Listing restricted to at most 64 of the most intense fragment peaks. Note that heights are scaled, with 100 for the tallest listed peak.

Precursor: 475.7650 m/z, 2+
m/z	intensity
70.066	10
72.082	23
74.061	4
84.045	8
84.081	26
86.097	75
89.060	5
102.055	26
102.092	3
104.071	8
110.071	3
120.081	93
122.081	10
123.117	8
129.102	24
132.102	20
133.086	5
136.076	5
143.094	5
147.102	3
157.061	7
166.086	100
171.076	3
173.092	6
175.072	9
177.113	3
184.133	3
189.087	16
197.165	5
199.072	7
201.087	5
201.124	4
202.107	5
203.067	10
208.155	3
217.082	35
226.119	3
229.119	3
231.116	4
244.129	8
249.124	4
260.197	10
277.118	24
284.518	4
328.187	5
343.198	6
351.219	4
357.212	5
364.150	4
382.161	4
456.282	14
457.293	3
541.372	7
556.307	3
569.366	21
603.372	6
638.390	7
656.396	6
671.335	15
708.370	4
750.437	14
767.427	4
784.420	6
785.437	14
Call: KDVLISEF
How sure: 99%
Modified residues: none | Chemical formula: C44H71N9O14 | Monoisotopic mass: 949.5120 Da | Share of listed intensity explained: 67% | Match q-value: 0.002 | Residues the ladder does not order: K1-D2
Annotated peaks:
70.066	10	n/a
72.082	23	imm. V
74.061	4	n/a
84.045	8	imm. E-H2O
84.081	26	imm. K-NH3
86.097	75	imm. L/I
89.060	5	n/a
102.055	26	imm. E
102.092	3	n/a
104.071	8	n/a
110.071	3	n/a
120.081	93	imm. F
122.081	10	n/a
123.117	8	n/a
129.102	24	n/a
132.102	20	n/a
133.086	5	n/a
136.076	5	n/a
143.094	5	n/a
147.102	3	n/a
157.061	7	n/a
166.086	100	y1
171.076	3	n/a
173.092	6	n/a
175.072	9	n/a
177.113	3	n/a
184.133	3	n/a
189.087	16	int(SE-CO)
197.165	5	n/a
199.072	7	int(SE-H2O)
201.087	5	n/a
201.124	4	int(IS)
202.107	5	n/a
203.067	10	n/a
208.155	3	n/a
217.082	35	int(SE)
226.119	3	b2-H2O
229.119	3	n/a
231.116	4	n/a
244.129	8	b2
249.124	4	n/a
260.197	10	n/a
277.118	24	y2-H2O
284.518	4	n/a
328.187	5	int(DVL)
343.198	6	b3
351.219	4	n/a
357.212	5	n/a
364.150	4	y3-H2O
382.161	4	y3
456.282	14	b4
457.293	3	n/a
541.372	7	a5
556.307	3	n/a
569.366	21	b5
603.372	6	n/a
638.390	7	b6-H2O
656.396	6	b6
671.335	15	n/a
708.370	4	n/a
750.437	14	n/a
767.427	4	b7-H2O
784.420	6	n/a
785.437	14	b7

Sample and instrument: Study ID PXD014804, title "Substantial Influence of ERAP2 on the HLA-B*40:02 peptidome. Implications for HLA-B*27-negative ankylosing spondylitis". The biological source of the sample is Homo sapiens. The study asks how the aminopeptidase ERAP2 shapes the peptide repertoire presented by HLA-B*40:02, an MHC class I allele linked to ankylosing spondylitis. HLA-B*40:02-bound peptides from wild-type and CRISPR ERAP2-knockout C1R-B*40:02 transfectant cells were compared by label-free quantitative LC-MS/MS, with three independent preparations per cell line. Sample conditions: strain: HMy2.C1R transfected with HLA-B*40:02; material: B lymphoblastoid cells; extract: HLA class I-bound peptides (W6/32 immunoaffinity, acid elution). The peptides under study were measured in the absence of a protease digestion step. The measurements used Q Exactive as the mass spectrometer and HCD for fragmentation.